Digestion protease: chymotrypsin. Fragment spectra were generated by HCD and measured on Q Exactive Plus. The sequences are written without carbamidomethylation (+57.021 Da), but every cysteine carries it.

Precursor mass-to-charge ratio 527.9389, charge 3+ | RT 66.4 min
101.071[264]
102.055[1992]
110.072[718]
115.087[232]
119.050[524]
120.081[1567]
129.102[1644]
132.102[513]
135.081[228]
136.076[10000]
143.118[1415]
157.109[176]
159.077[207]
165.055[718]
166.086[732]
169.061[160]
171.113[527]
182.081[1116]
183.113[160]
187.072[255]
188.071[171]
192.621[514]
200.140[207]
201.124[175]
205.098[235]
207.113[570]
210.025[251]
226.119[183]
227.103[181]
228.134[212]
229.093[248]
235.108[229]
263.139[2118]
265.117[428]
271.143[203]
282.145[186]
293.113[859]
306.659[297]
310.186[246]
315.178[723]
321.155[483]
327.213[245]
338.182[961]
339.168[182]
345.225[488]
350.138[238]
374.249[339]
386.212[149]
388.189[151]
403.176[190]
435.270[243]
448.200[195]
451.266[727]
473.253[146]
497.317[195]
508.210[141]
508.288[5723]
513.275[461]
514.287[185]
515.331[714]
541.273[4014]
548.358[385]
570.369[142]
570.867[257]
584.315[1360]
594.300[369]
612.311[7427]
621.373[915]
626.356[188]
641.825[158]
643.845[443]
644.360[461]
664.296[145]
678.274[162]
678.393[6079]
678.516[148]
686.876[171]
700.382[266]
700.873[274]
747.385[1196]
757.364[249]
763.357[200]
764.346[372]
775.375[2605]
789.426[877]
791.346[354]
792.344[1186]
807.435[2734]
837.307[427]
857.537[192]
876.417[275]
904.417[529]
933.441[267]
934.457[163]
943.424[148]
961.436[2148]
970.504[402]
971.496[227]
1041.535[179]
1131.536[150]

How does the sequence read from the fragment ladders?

The precursor ion (m/z 527.9389, charge 3+) has a neutral mass of 1580.795 Da.

y ions, from the C-terminus, starting at water plus a proton (19.018):
y1 182.081: +163.063 = Y
y2 338.182: +156.101 = R
y3 451.266: +113.084 = L/I
y4 508.288: +57.022 = G
y5 621.373: +113.085 = L/I
y6 678.393: +57.020 = G
y7 807.435: +129.042 = E
y8 970.504: +163.069 = Y
y9 1041.535: +71.031 = A
From: last y ion; to: whole peptide (MH+); difference: 540.27 = a gap that this step does not resolve

Here is the b series, read from the N-terminus and starting from a proton (1.007):
b? 315.178: +314.171 = a gap that may be K + W (this step gives no order)
b? 541.273: +226.095 = a gap that may be E + P (this step gives no order)
b? 612.311: +71.038 = A
b? 775.375: +163.064 = Y
b? 904.417: +129.042 = E
b? 961.436: +57.019 = G
b? 1131.536: +170.100 = a gap that may be A + V, or G + L/I (this step gives no order)
From the final b ion to the whole peptide (MH+ minus water): 432.26 = a gap that this step does not resolve

Together the steps give [314.171 Da][226.095 Da]AYEGLGLRY, with each open stretch written as its mass. Leu and Ile weigh the same, so both are written L.

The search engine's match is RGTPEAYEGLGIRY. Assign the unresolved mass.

RGT accounts for the 314.171 gap (calc. 314.170).
PE accounts for the 226.095 gap (calc. 226.095).
The whole peptide comes to 1580.795 Da, against 1580.795 measured.

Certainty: very strong
What each peak is: immonium E = 102.055; immonium Y = 136.076; GL-CO internal = 143.118; GT internal = 159.077; EG-H2O internal = 169.061; GL internal = 171.113; y1 = 182.081; EG internal = 187.072; AY-CO internal = 207.113; PE internal = 227.103; GLG internal = 228.134; AY internal = 235.108; YE-CO internal = 265.117; b5++ = 271.143; YE internal = 293.113; b6++ = 306.659; b3 = 315.178; y2-NH3 = 321.155; GIR internal = 327.213; y2 = 338.182; YEG internal = 350.138; b7++ = 388.189; y3 = 451.266; y4 = 508.288; a5 = 513.275; b5 = 541.273; a6 = 584.315; b6-H2O = 594.300; b6 = 612.311; y5 = 621.373; y6 = 678.393; b13++ = 700.873; b7-H2O = 757.364; b7 = 775.375; y7-H2O = 789.426; y7 = 807.435; a8 = 876.417; b8 = 904.417; a9 = 933.441; b9-H2O = 943.424; b9 = 961.436; y8 = 970.504; y9 = 1041.535; b11 = 1131.536